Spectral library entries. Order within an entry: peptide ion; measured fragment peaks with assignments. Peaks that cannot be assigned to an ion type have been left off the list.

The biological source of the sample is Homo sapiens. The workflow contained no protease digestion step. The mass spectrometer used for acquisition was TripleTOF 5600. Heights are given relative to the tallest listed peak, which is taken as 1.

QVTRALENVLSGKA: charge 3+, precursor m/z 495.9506
x:273.156; ab:0.100; label:internal SGK
x:275.174; ab:0.086; label:y3+
x:362.206; ab:0.482; label:y4+
x:468.257; ab:0.287; label:b4-NH3+
x:475.290; ab:0.408; label:y5+
x:489.954; ab:1.000; label:precursor-H2O+++
x:490.274; ab:0.266; label:precursor-NH3+++
x:497.784; ab:0.097; label:b9-NH3++
x:539.292; ab:0.375; label:b5-NH3+
x:553.823; ab:0.092; label:b10-H2O++
x:574.355; ab:0.151; label:y6+
x:652.374; ab:0.244; label:b6-NH3+
x:688.391; ab:0.087; label:y7+
x:780.436; ab:0.173; label:b7-H2O+
x:781.419; ab:0.250; label:b7-NH3+
x:798.442; ab:0.154; label:b7+
x:817.451; ab:0.075; label:y8+
x:894.474; ab:0.330; label:b8-H2O+
x:895.468; ab:0.544; label:b8-NH3+
x:912.486; ab:0.333; label:b8+
x:912.517; ab:0.098; label:y9-H2O+
x:993.544; ab:0.135; label:b9-H2O+
x:994.522; ab:0.101; label:b9-NH3+
x:994.550; ab:0.147; label:b9-H2O+ isotope
x:1258.702; ab:0.314; label:y12+
Conf.: almost certain, 99%

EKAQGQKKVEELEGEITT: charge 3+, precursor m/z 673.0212
x:102.055; ab:0.065; label:a1+
x:120.066; ab:0.240; label:y1+
x:187.070; ab:0.046; label:internal EG
x:203.101; ab:0.270; label:y2-H2O+
x:215.136; ab:0.110; label:internal IT
x:221.111; ab:0.596; label:y2+
x:240.131; ab:0.207; label:b2-H2O+
x:243.134; ab:0.071; label:internal EL
x:259.091; ab:0.075; label:internal EE
x:300.154; ab:0.043; label:internal LEG
x:311.170; ab:0.047; label:b3-H2O+
x:329.179; ab:0.079; label:b3+
x:749.399; ab:0.072; label:b13++
x:770.432; ab:0.050; label:b7+
x:777.910; ab:0.066; label:b14++
x:842.427; ab:0.441; label:b15++
x:889.959; ab:0.119; label:b16-H2O++
x:898.963; ab:0.455; label:b16++
x:997.561; ab:0.045; label:b9+
x:1237.651; ab:0.051; label:b11-H2O+
x:1368.721; ab:0.111; label:b12+
x:1479.811; ab:0.063; label:b13-H2O+
x:1536.812; ab:0.066; label:b14-H2O+
x:1554.778; ab:0.047; label:b14+
x:1665.856; ab:0.182; label:b15-H2O+
x:1683.882; ab:0.590; label:b15+
x:1759.948; ab:0.068; label:y16+
x:1778.951; ab:0.164; label:b16-H2O+
x:1796.954; ab:1.000; label:b16+
Conf.: almost certain, 99%

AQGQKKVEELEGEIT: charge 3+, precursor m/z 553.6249
x:102.056; ab:0.081; label:y1-H2O+
x:120.066; ab:0.310; label:y1+
x:183.077; ab:0.044; label:b2-NH3+
x:200.103; ab:0.127; label:b2+
x:215.137; ab:0.051; label:y2-H2O+
x:233.149; ab:0.073; label:y2+
x:243.132; ab:0.045; label:internal EL
x:257.123; ab:0.029; label:b3+
x:259.091; ab:0.039; label:internal EE
x:298.107; ab:0.018; label:internal EGE-H2O
x:316.112; ab:0.022; label:internal EGE
x:354.164; ab:0.019; label:internal EEL-H2O
x:372.173; ab:0.019; label:internal EEL
x:385.183; ab:0.030; label:b4+
x:547.623; ab:0.121; label:precursor-H2O+++
x:641.370; ab:0.026; label:b6+
x:740.444; ab:0.038; label:b7+
x:761.385; ab:0.025; label:b14-H2O++
x:869.486; ab:0.036; label:b8+
x:998.530; ab:0.063; label:b9+
x:1083.612; ab:0.025; label:a10+
x:1111.599; ab:0.032; label:b10+
x:1212.655; ab:0.018; label:a11+
x:1240.632; ab:0.089; label:b11+
x:1279.679; ab:0.028; label:b12-H2O+
x:1297.656; ab:0.109; label:b12+
x:1398.732; ab:0.090; label:a13+
x:1408.711; ab:0.120; label:b13-H2O+
x:1426.712; ab:1.000; label:b13+
x:1521.799; ab:0.073; label:b14-H2O+
x:1539.809; ab:0.941; label:b14+
Conf.: almost certain, 99%

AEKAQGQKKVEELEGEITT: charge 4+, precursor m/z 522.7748
x:102.055; ab:0.117; label:y1-H2O+
x:120.065; ab:0.301; label:y1+
x:173.090; ab:0.055; label:a2+
x:203.104; ab:0.071; label:y2-H2O+
x:221.110; ab:0.200; label:y2+
x:382.202; ab:0.048; label:b4-H2O+
x:400.223; ab:0.044; label:b4+
x:518.275; ab:0.035; label:precursor-H2O++++
x:518.515; ab:0.029; label:precursor-NH3++++
x:528.281; ab:0.058; label:b5+
x:623.342; ab:0.054; label:b17+++
x:657.034; ab:0.046; label:b18+++
x:1326.705; ab:0.071; label:b12+
x:1439.782; ab:0.041; label:b13+
x:1568.827; ab:0.087; label:b14+
x:1625.863; ab:0.077; label:b15+
x:1726.889; ab:0.058; label:a16+
x:1736.888; ab:0.038; label:b16-H2O+
x:1754.903; ab:1.000; label:b16+
x:1850.971; ab:0.034; label:b17-NH3+
x:1867.967; ab:0.044; label:b17+
Conf.: almost certain, 99%

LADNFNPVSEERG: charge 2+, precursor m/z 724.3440
x:187.073; ab:0.139; label:internal AD
x:361.186; ab:0.074; label:y3+
x:472.231; ab:0.058; label:y4-H2O+
x:490.227; ab:0.081; label:y4+
x:533.266; ab:0.079; label:a5+
x:559.262; ab:0.095; label:y5-H2O+
x:561.255; ab:0.159; label:b5+
x:577.256; ab:0.288; label:y5+
x:658.295; ab:0.082; label:b6-NH3+
x:675.308; ab:0.150; label:b6+
x:676.342; ab:0.053; label:y6+
x:755.352; ab:0.072; label:b7-NH3+
x:773.382; ab:1.000; label:y7+
x:869.395; ab:0.105; label:y8-H2O+
x:887.423; ab:0.452; label:y8+
x:1034.497; ab:0.283; label:y9+
x:1148.513; ab:0.117; label:y10+
x:1263.569; ab:0.283; label:y11+
Conf.: almost certain, 99%